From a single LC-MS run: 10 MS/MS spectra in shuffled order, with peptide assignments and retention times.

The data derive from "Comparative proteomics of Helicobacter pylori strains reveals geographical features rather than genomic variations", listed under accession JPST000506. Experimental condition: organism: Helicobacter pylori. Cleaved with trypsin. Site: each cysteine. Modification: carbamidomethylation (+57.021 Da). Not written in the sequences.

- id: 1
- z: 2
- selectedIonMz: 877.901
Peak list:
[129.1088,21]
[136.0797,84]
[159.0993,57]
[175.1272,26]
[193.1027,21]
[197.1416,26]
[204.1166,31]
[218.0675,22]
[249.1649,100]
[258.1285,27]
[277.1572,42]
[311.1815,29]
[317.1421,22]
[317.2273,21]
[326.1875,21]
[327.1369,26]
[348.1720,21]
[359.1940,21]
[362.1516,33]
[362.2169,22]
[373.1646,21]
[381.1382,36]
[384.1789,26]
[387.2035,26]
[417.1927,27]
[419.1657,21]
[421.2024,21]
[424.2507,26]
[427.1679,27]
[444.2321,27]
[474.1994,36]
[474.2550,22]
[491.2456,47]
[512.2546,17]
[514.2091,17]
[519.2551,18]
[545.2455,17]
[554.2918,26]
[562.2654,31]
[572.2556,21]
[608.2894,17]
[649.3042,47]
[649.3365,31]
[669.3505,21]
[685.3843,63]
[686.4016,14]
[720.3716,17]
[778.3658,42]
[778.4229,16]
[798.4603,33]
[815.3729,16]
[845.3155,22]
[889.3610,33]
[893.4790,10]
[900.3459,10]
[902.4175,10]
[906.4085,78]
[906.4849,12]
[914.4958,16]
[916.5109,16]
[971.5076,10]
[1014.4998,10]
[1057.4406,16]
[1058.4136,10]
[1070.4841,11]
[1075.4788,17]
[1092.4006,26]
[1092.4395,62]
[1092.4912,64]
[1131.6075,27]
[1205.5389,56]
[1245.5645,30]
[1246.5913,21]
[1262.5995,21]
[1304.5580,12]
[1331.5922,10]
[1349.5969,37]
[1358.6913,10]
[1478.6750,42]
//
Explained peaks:
y4 491.2456
y5 562.2654
y6 649.3042
y7 778.3658
y8 906.4085
y9 1092.4912
y10 1205.5389
y11 1262.5995
y12 1349.5969
y13 1478.6750
b2 277.1572
y3-NH3 417.1927
y4-NH3 474.1994
y5-NH3 545.2455
y8-NH3 889.3610
y9-NH3 1075.4788
y11-NH3 1245.5645
y12-H2O 1331.5922
b11-H2O 1246.5913
b12-NH3 1304.5580
a1 136.0797
a2 249.1649
int SGLW 444.2321
Ranking:
#1 YLESGLWQESAGCVR | very high
Retention time: 74.8 min

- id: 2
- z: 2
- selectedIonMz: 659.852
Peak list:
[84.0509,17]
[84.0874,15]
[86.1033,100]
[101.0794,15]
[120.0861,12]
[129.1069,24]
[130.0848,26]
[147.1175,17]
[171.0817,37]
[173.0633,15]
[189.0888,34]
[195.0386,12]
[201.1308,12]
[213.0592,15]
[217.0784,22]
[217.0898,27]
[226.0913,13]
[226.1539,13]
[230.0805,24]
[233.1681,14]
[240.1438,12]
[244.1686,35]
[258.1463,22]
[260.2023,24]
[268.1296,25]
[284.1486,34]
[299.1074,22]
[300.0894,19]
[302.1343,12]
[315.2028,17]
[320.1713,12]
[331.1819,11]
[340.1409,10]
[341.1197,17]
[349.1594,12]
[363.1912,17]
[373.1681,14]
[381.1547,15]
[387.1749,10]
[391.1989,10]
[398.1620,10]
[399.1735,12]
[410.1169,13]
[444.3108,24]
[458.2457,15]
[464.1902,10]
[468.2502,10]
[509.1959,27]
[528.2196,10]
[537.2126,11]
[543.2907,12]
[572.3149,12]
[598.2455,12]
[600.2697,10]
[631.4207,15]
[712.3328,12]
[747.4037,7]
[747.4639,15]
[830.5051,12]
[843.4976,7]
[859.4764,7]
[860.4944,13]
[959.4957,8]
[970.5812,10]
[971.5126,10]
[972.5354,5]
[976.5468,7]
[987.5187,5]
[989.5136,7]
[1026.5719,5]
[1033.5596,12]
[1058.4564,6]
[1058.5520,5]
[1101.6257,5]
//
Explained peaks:
y1 147.1175
y2 244.1686
y3 315.2028
y7 747.4639
y9 976.5468
y10 1033.5596
b2 173.0633
y1-NH3 130.0848
y2-H2O 226.1539
y9-NH3 959.4957
b3-H2O 268.1296
b10-NH3 987.5187
b11-NH3 1058.5520
a3 258.1463
Ranking:
#1 DGIGTQGYVLAPK | very high
Retention time: 20.6 min

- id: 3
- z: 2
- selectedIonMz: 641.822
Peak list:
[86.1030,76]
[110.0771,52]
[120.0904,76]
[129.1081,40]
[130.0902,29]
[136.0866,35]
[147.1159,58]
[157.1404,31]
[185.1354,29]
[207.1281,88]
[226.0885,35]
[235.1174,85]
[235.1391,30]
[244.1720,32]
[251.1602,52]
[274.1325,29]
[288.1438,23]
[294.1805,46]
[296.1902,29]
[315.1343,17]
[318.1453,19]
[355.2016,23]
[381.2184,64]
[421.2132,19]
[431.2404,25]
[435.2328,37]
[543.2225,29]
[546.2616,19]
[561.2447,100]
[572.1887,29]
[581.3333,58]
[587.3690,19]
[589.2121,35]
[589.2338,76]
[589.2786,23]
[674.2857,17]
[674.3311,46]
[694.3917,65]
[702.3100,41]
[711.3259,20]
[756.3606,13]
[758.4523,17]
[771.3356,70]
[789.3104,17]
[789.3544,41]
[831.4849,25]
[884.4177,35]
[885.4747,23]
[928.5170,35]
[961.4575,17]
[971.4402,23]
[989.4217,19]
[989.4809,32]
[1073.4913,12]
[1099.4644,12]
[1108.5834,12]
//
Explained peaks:
y1 147.1159
y2 294.1805
y3 381.2184
y5 581.3333
y6 694.3917
y7 831.4849
y8 928.5170
b2 226.0885
b5 589.2338
b6 702.3100
b7 789.3544
b9 989.4809
y1-NH3 130.0902
b5-NH3 572.1887
b7-H2O 771.3356
b8-H2O 884.4177
b9-H2O 971.4402
a5 561.2447
a6 674.3311
int PHLS 435.2328
Ranking:
#1 [-17.0265]-QNEPHLSLSFK | very high
Retention time: 70.4 min

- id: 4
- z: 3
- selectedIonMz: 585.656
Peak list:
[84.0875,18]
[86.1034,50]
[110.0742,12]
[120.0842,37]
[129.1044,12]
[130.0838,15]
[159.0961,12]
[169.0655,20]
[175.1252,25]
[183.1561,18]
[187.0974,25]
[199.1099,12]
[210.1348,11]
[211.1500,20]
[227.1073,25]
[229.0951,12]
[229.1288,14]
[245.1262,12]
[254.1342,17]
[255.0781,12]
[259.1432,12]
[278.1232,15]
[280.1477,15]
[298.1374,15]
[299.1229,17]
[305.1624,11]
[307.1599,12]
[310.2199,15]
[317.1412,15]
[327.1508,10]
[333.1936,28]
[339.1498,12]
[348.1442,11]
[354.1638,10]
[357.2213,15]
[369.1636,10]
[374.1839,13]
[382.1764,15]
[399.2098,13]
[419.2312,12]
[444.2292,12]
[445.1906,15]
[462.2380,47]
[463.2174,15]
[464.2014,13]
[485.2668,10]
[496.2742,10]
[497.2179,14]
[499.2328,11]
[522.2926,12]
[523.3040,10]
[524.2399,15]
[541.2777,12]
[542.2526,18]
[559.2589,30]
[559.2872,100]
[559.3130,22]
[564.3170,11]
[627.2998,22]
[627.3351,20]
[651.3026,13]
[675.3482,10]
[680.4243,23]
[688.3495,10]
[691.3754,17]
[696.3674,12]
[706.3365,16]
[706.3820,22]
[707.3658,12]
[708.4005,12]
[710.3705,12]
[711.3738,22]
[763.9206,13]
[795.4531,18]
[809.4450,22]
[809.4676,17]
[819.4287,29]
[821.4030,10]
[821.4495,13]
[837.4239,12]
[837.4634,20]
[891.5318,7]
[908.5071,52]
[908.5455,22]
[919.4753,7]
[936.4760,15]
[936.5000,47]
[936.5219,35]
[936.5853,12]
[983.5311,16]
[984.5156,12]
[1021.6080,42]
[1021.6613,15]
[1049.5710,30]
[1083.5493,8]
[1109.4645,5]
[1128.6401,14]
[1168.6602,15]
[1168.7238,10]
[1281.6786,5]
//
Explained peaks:
y1 175.1252
y3 333.1936
y4 462.2380
y5 559.2872
y5++ 280.1477
y6 706.3365
y7 819.4287
y10 1128.6401
y13++ 763.9206
y14++ 821.4495
b2 229.1288
b5 627.3351
b7 837.4634
b7++ 419.2312
b8 936.5219
b9 1049.5710
y2-NH3 259.1432
y4-H2O 444.2292
y4-NH3 445.1906
y5-H2O 541.2777
y5-NH3 542.2526
y6-H2O 688.3495
y12-NH3++ 691.3754
b5-H2O++ 305.1624
b6-H2O 706.3820
b6-NH3 707.3658
b6-NH3++ 354.1638
b8-NH3 919.4753
a7 809.4676
a8 908.5455
a9 1021.6080
int PLV 310.2199
int QNR 399.2098
imm. F 120.0842
Ranking:
#1 LDQNRPLVIFPEGTR | very high
Retention time: 62.7 min

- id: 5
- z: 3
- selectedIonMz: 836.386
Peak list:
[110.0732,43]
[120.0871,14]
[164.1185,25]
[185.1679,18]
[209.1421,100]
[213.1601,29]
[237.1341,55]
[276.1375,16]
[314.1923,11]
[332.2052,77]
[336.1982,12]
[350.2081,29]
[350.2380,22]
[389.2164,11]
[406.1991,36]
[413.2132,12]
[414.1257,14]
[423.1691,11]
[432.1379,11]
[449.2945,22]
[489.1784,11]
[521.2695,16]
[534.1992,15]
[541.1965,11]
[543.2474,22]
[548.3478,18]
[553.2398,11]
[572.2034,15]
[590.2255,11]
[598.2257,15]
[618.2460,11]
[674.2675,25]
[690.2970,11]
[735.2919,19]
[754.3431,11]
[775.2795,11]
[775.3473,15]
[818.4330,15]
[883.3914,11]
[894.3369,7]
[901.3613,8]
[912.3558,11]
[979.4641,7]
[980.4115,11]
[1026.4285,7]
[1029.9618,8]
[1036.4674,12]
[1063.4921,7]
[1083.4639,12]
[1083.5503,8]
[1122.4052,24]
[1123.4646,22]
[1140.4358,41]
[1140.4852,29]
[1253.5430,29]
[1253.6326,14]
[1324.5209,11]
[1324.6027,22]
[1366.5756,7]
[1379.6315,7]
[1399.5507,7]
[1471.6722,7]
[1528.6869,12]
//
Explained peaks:
y3 406.1991
y4 543.2474
y5 674.2675
y6 775.3473
y8 1026.4285
y9 1083.4639
y10 1140.4852
y11 1253.5430
y12 1324.6027
y13 1471.6722
y14 1528.6869
y19++ 980.4115
y20++ 1029.9618
b2 237.1341
b3 350.2081
b4 449.2945
b5 548.3478
b10 979.4641
b11 1036.4674
y10-NH3 1123.4646
b3-H2O 332.2052
a2 209.1421
int VI-CO 185.1679
int VI 213.1601
int GFA 276.1375
int GFAI 389.2164
imm. H 110.0732
Ranking:
#1 HVIVVSGDGDGFAIGGNHTMHACR | very high
Retention time: 8.4 min

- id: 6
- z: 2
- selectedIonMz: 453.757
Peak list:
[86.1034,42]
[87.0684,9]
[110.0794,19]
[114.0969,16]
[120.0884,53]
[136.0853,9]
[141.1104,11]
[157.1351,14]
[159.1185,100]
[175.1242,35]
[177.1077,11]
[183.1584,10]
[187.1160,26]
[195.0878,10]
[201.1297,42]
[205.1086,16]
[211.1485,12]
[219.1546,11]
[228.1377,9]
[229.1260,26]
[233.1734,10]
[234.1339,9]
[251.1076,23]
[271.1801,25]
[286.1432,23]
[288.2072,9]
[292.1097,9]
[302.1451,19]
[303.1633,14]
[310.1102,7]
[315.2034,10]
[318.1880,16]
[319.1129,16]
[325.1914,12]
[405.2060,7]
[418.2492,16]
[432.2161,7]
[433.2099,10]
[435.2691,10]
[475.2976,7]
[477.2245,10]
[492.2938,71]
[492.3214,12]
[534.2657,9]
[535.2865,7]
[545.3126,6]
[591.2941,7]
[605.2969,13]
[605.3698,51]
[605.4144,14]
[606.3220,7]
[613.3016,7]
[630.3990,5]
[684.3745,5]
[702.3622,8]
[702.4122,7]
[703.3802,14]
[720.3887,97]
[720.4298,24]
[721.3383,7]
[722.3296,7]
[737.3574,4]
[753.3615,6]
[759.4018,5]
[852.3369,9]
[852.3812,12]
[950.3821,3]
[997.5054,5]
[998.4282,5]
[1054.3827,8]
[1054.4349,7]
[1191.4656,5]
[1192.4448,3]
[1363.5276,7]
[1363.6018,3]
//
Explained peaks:
y1 175.1242
y2 288.2072
y3 435.2691
y4 492.2938
y5 605.3698
y6 720.3887
b3 302.1451
y2-NH3 271.1801
y3-NH3 418.2492
y6-H2O 702.4122
y6-NH3 703.3802
a2 159.1185
int DIG 286.1432
int DIGF 433.2099
Ranking:
#1 SVDIGFLR | very high
Retention time: 68.5 min

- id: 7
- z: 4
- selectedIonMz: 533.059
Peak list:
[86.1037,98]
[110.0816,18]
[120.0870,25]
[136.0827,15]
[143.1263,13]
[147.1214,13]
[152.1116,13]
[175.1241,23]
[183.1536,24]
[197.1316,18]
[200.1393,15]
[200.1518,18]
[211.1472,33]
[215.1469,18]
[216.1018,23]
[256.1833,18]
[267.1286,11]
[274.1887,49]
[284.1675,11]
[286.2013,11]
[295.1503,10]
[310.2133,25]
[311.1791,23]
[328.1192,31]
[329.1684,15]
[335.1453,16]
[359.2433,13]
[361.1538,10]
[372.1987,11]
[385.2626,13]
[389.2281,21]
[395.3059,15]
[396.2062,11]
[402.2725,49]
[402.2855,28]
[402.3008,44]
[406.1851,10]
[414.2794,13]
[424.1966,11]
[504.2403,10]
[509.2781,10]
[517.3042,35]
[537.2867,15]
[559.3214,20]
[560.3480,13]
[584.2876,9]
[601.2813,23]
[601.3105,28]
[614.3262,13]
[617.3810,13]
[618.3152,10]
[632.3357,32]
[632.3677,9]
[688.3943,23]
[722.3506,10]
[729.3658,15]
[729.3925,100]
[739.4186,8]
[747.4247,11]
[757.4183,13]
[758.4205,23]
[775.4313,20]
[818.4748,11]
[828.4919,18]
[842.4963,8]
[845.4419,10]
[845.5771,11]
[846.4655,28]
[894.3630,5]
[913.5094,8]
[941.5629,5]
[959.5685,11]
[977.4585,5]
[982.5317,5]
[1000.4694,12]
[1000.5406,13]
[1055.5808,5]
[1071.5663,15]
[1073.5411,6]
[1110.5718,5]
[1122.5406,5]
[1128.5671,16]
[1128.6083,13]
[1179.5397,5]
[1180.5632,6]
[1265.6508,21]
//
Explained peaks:
y2++ 152.1116
y3 402.2855
y4 517.3042
y5 632.3357
y6 729.3925
y7 842.4963
y8 913.5094
y9 1000.5406
y10 1071.5663
y11 1128.6083
y12 1265.6508
y14++ 739.4186
b2 215.1469
y3-NH3 385.2626
y5-H2O 614.3262
y9-H2O 982.5317
y11-H2O 1110.5718
b2-H2O 197.1316
b3-H2O 311.1791
int GAS 216.1018
int PLV 310.2133
int PDD 328.1192
int PLVLHG 617.3810
Ranking:
#1 LTNIPLVLHGASAIPDDVRK | very high
Retention time: 85.7 min

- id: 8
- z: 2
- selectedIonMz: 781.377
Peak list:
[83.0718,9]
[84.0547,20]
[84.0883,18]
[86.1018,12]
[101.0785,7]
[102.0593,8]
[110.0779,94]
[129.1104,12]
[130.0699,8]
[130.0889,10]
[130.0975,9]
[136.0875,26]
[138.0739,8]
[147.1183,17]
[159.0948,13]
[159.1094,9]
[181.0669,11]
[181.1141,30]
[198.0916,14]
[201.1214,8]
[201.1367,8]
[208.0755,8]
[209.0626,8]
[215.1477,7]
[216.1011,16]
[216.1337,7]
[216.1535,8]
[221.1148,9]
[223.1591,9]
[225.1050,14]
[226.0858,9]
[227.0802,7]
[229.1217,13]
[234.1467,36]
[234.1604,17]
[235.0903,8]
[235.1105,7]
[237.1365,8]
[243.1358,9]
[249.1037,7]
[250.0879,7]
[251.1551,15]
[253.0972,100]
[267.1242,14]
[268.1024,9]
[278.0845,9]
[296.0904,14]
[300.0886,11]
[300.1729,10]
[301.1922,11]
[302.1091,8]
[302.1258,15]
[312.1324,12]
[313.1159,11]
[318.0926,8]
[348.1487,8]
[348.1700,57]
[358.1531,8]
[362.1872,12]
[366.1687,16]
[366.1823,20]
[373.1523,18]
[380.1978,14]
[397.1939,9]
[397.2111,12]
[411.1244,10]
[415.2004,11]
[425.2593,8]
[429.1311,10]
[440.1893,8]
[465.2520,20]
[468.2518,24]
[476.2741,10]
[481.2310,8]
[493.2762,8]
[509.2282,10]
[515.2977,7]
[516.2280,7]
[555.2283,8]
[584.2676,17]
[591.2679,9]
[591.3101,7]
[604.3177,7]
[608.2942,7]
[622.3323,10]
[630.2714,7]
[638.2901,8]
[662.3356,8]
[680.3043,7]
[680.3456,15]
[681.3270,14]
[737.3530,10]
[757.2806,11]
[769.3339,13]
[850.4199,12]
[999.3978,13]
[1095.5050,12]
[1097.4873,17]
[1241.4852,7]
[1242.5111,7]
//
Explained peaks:
y1 147.1183
y2 234.1467
y3 397.2111
y4 468.2518
b2 253.0972
b3 366.1823
b4 465.2520
b7 680.3456
y1-NH3 130.0889
y2-H2O 216.1337
b2-H2O 235.0903
b3-H2O 348.1700
b6-H2O 591.3101
b7-H2O 662.3356
a2 225.1050
int GSA-H2O 198.0916
int GSA 216.1011
int WDA 373.1523
int LWD 415.2004
imm. W 159.0948
Ranking:
#1 HDLVGSALWDAYSK | very high
Retention time: 103.2 min

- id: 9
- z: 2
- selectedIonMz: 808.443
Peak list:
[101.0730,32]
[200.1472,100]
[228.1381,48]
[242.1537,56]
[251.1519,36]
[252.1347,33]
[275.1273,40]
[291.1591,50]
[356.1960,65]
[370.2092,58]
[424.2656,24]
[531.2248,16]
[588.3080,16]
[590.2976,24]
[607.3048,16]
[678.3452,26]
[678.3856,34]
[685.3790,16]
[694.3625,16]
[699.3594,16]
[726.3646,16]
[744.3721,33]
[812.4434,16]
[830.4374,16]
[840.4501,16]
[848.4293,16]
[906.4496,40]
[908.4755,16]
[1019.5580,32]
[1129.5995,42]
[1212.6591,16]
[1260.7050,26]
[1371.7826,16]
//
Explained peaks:
y3 291.1591
y6 678.3856
y8 906.4496
y9 1019.5580
y11 1260.7050
b2 228.1381
b3 356.1960
b10 1212.6591
y10-H2O 1129.5995
y12-NH3 1371.7826
b13-H2O++ 726.3646
a2 200.1472
int IQ 242.1537
int HI 251.1519
int HH 275.1273
int QIQ 370.2092
imm. Q 101.0730
Ranking:
#1 NIQIQLLDHHISGK | very high
Retention time: 38.3 min

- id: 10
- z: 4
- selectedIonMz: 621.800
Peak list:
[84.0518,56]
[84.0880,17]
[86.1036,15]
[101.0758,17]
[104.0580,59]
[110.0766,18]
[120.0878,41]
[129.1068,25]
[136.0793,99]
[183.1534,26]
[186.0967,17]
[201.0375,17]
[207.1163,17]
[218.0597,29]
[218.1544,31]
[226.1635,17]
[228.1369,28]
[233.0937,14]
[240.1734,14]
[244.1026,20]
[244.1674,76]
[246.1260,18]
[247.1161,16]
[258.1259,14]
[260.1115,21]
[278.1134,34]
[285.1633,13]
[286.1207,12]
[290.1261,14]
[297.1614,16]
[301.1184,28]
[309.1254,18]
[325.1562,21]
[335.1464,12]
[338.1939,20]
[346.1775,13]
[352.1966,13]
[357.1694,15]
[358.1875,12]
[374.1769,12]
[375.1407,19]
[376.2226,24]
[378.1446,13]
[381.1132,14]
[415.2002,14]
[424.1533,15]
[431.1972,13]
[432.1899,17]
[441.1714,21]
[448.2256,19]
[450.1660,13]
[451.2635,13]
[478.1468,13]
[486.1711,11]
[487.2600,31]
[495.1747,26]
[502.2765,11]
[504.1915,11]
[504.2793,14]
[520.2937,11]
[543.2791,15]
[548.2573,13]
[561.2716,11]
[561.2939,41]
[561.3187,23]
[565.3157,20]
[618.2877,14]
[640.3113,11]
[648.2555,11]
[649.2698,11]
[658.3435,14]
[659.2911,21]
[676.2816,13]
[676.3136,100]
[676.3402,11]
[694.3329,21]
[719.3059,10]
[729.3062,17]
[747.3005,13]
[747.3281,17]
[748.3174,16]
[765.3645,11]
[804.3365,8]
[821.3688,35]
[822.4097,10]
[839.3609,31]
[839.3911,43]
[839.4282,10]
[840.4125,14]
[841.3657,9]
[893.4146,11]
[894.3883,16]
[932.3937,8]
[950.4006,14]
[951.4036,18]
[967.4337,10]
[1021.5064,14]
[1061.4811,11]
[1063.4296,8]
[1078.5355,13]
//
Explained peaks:
y2 244.1674
y5 487.2600
y6 618.2877
y7 747.3281
y7++ 374.1769
y8 894.3883
b3 338.1939
b4 451.2635
b5 565.3157
b6 694.3329
b7 822.4097
b8 893.4146
b9 1021.5064
b10 1078.5355
y7-H2O 729.3062
y18-H2O++ 951.4036
b6-H2O 676.3402
b10-NH3 1061.4811
Ranking:
#1 VTHLNEQAQGPIQSSFEMGADPK | very high
Retention time: 36.4 min